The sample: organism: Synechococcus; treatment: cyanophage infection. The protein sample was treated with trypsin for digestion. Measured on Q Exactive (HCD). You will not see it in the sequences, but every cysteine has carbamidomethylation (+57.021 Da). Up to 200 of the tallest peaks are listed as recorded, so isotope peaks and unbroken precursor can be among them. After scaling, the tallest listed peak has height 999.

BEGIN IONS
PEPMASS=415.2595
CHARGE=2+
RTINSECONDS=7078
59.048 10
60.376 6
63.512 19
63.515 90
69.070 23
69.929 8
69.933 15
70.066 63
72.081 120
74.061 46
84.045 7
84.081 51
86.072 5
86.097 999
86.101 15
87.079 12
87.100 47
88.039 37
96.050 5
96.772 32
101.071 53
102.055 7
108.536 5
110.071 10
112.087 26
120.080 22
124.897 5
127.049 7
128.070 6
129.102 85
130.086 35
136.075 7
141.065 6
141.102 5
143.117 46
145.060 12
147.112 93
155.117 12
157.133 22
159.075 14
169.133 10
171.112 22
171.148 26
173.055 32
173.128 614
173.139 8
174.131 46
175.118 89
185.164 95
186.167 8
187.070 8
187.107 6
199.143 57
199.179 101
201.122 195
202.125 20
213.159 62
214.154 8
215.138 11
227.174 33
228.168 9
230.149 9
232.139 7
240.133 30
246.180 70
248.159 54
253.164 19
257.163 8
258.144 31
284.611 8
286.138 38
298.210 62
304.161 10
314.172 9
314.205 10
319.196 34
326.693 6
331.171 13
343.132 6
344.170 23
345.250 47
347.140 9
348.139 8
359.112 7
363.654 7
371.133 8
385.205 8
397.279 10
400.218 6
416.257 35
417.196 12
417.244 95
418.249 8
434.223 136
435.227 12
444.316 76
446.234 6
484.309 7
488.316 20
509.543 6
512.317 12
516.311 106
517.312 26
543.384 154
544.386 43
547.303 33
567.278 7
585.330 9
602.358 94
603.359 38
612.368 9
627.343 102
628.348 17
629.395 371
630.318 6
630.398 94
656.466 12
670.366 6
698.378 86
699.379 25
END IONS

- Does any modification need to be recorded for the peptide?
  Modifications to report: none.

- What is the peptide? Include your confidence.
  TVLVLER (confidence 0.99)

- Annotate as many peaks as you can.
  86.10 -> Imm-L/I, 173.13 -> a2, 629.40 -> y5, 201.12 -> b2, 72.08 -> Imm-V, 516.31 -> y4, 417.24 -> y3, 185.16 -> int(VL-CO), 630.40 -> y5 M+1, 175.12 -> y1, 213.16 -> int(VL), 87.10 -> Imm-L/I M+1, 174.13 -> a2 M+1, 74.06 -> a1, 517.31 -> y4 M+1, 112.09 -> Imm-R-NH3, 202.13 -> b2 M+1, 304.16 -> y2, 314.21 -> b3, 612.37 -> y5-NH3, 186.17 -> int(VL-CO) M+1, 418.25 -> y3 M+1, 84.05 -> Imm-E-H2O, 102.06 -> Imm-E, 400.22 -> y3-NH3

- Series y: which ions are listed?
  y1, y2, y3, y4 and y5.

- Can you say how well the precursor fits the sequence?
  The theoretical value, m/z 415.2607, yields a relative error of -3.0 ppm.

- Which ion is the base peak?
  Identity of m/z 86.097: Imm-L/I - the immonium ion of leucine or isoleucine.

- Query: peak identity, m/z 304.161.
  m/z 304.161 is labelled y2, which refers to the last 2 residues (ER), charge 1+.